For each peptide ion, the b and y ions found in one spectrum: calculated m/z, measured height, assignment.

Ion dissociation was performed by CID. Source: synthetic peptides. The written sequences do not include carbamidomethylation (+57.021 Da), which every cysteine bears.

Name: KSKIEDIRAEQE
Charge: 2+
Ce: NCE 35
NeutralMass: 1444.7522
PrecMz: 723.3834
Peak	m/z	abundance (%)	assignment
1	216.134	3	b2
2	276.119	3	y2
3	344.229	6	b3
4	457.313	5	b4
5	485.788	3	b8++
6	551.772	3	y9++
7	585.828	10	b10++
8	586.356	13	b5
9	615.820	34	y10++
10	632.300	12	y5
11	649.857	25	b11++
12	659.336	53	y11++
13	701.383	65	b6
14	745.384	100	y6
15	814.467	7	b7
16	860.411	24	y7
17	970.568	5	b8
18	989.453	51	y8
19	1041.605	2	b9
20	1102.537	37	y9
21	1170.648	13	b10
22	1230.632	9	y10
23	1317.664	14	y11
//

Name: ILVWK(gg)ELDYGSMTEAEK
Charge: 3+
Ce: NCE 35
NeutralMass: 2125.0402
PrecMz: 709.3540
Peak	m/z	abundance (%)	assignment
1	227.175	17	b2
2	238.621	1	y4++
3	276.155	3	y2
4	289.145	2	y5++
5	326.244	10	b3
6	347.193	5	y3
7	354.665	4	y6++
8	377.734	3	b5++
9	398.181	4	y7++
10	426.692	5	y8++
11	442.255	5	b6++
12	476.235	13	y4
13	498.797	14	b7++
14	508.224	16	y9++
15	512.323	15	b4
16	556.311	24	b8++
17	565.737	13	y10++
18	577.283	28	y5
19	622.279	13	y11++
20	637.843	29	b9++
21	666.353	29	b10++
22	686.800	49	y12++
23	709.869	2	b11++
24	754.461	10	b5
25	775.390	6	b12++
26	795.355	25	y7
27	807.869	18	y13++
28	825.913	17	b13++
29	852.377	48	y8
30	883.504	14	b6
31	890.435	14	b14++
32	900.909	55	y14++
33	925.953	11	b15++
34	950.443	100	y15++
35	990.475	26	b16++
36	996.588	9	b7
37	1006.985	45	y16++
38	1015.440	17	y9
39	1111.615	11	b8
40	1130.467	8	y10
41	1243.551	2	y11
42	1274.678	1	b9
43	1331.699	2	b10
//

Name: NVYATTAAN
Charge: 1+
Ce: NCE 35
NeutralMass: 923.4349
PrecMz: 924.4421
Peak	m/z	abundance (%)	assignment
1	448.219	2	b4
2	477.230	6	y5
3	548.267	3	y6
4	549.267	6	b5
5	650.314	8	b6
6	711.331	14	y7
7	721.352	55	b7
8	792.389	100	b8
9	810.399	3	y8
//